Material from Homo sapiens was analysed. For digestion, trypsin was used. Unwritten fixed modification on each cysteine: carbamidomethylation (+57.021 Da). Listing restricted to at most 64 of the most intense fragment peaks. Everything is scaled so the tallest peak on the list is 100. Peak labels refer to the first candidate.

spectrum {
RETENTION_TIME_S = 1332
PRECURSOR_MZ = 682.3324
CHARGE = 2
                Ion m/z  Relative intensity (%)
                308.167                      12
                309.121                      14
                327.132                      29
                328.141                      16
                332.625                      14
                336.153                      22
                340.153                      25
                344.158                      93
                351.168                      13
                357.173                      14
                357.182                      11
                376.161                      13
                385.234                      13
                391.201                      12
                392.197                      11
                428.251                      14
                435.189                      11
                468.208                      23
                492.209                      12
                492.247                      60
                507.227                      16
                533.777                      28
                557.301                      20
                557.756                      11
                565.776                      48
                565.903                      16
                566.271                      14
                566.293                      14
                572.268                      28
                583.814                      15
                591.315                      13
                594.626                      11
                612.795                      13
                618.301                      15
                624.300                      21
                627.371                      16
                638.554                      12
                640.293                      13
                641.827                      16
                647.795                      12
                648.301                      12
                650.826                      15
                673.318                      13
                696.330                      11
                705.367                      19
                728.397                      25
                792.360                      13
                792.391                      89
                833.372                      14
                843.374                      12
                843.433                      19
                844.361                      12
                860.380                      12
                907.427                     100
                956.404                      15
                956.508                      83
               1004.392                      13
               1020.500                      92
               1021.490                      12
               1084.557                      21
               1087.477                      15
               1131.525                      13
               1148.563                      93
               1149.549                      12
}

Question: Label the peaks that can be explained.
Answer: b3-NH3 (327.132), b3 (344.158), y3 (391.201), y4-CH4SO (428.251), y4 (492.247), y10-H2O++ (565.776), y10-NH3++ (566.271), b5 (572.268), y5 (591.315), parent-H2O++ (673.318), y6 (705.367), y7-CH4SO (728.397), y7 (792.391), y8 (907.427), y9-CH4SO (956.508), y9 (1020.500), y10-CH4SO (1084.557), y10-NH3 (1131.525), y10 (1148.563)

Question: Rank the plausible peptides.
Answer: SQQLDSNVTM[Oxidation]PK
Probability correct: 99%
Other contenders: none

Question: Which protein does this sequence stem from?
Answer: Gem-associated protein 2 (GEMIN2, O14893), residues 126 to 137.

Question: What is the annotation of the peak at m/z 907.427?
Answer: Identity of m/z 907.427: y8 - the last 8 residues (DSNVTMPK), charge 1+.

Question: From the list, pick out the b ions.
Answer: b3 and b5.